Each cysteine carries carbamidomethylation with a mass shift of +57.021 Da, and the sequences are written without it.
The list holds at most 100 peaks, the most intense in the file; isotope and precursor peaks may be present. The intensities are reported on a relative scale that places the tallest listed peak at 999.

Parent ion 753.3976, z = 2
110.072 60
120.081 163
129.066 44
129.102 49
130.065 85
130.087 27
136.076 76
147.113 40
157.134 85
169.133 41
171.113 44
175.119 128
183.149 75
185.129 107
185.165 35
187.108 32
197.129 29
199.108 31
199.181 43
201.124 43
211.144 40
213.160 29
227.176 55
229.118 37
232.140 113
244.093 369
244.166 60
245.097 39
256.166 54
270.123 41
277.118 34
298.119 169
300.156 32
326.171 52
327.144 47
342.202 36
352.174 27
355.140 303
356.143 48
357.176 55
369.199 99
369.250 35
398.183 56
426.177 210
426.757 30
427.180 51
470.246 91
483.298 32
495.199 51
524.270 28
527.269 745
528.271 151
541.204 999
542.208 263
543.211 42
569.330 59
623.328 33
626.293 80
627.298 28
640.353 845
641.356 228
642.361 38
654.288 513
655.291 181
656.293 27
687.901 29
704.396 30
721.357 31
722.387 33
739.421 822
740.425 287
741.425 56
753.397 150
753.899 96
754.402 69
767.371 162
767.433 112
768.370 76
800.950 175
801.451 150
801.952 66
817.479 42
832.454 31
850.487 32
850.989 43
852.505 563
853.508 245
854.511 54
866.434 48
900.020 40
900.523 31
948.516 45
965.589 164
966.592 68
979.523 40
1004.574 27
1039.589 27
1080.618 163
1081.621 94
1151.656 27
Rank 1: [Gln->pyro-Glu]-QWGADLLVIGTHGR
P(correct): 0.99
Runners-up: n/a
PTMs: cyclisation to pyroglutamate on the N-terminus
Precursor error: +1.3 ppm
Backbone bonds with an ion: 12 of 13
Protein's organism: Cupriavidus necator
Order not fixed by the main ion series: Q1-W2
Peak annotations: {"110.072": "Imm-H", "129.066": "int(GA)", "171.113": "int(IG)", "175.119": "y1+", "185.165": "int(LV-CO)", "199.181": "int(LL-CO)", "201.124": "int(DL-CO)", "213.160": "int(LV)", "227.176": "int(LL)", "229.118": "int(DL)", "232.140": "y2+", "244.093": "int(GAD)", "245.097": "int(GAD) 13C", "270.123": "a2+", "298.119": "b2+", "300.156": "int(ADL)", "327.144": "a3+", "342.202": "int(DLL)", "352.174": "y3-NH3+", "355.140": "b3+", "356.143": "b3+ 13C", "357.176": "int(GADL)", "369.199": "y3+", "398.183": "a4+", "426.177": "b4+", "426.757": "y8++", "427.180": "b4+ 13C", "470.246": "y4+", "483.298": "y9++", "527.269": "y5+", "528.271": "y5+ 13C", "541.204": "b5+", "542.208": "b5+ 13C", "543.211": "b5+ 13C2", "623.328": "y6-NH3+", "626.293": "a6+", "627.298": "a6+ 13C", "640.353": "y6+", "641.356": "y6+ 13C", "642.361": "y6+ 13C2", "654.288": "b6+", "655.291": "b6+ 13C", "656.293": "b6+ 13C2", "739.421": "y7+", "740.425": "y7+ 13C", "741.425": "y7+ 13C2", "753.397": "prec++", "753.899": "prec++ 13C", "754.402": "prec++ 13C2", "767.371": "b7+", "768.370": "b7+ 13C", "852.505": "y8+", "853.508": "y8+ 13C", "854.511": "y8+ 13C2", "866.434": "b8+", "965.589": "y9+", "966.592": "y9+ 13C", "979.523": "b9+", "1080.618": "y10+", "1081.621": "y10+ 13C", "1151.656": "y11+"}

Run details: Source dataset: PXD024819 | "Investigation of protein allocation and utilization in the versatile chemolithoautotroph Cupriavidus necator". Derived from Cupriavidus necator H16. Sample details: strain: H16 (DSM 428); genome: GCA_000009285.2; material: whole cells; setting: chemostat steady state; medium: minimal medium, ammonium limitation (fructose carbon source); dilution rate: 0.20 per hour. Digestion was done with trypsin. Acquisition: HCD on Q Exactive HF.